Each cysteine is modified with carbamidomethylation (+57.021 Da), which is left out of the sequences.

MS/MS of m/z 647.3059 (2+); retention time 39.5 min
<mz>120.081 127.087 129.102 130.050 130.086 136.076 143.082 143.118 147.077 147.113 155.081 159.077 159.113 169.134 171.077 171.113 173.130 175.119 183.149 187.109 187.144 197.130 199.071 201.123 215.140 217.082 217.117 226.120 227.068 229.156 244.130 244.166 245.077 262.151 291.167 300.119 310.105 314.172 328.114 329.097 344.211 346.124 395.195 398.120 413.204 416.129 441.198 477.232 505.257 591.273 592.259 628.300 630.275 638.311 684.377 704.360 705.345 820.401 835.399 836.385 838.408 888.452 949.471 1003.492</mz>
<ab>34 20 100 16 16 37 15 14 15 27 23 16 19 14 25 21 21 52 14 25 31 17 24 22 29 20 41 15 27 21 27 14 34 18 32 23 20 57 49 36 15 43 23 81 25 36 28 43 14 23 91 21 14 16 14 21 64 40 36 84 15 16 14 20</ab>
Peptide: EDTIMLNGEGSK [99%]
Calculated mass: 1292.5918 Da
Error: +4.2 ppm
Bonds covered: 8 of 11
Order not shown by the fragments: E1-D2, G8-E9, G10-S11
Assignments: 147.113 y1 | 291.167 y3 | 477.232 y5 | 591.273 y6 | 704.360 y7 | 835.399 y8 | 245.077 b2 | 346.124 b3 | 129.102 y1-H2O | 130.086 y1-NH3 | 217.117 y2-NH3 | 227.068 b2-H2O | 328.114 b3-H2O | 441.198 b4-H2O | 217.082 a2

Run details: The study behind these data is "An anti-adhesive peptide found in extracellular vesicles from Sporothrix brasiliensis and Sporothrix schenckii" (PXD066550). Sampled organism(s): Sporothrix sp. The sample was digested using trypsin. Data were collected with HCD fragmentation on Orbitrap Exploris 480.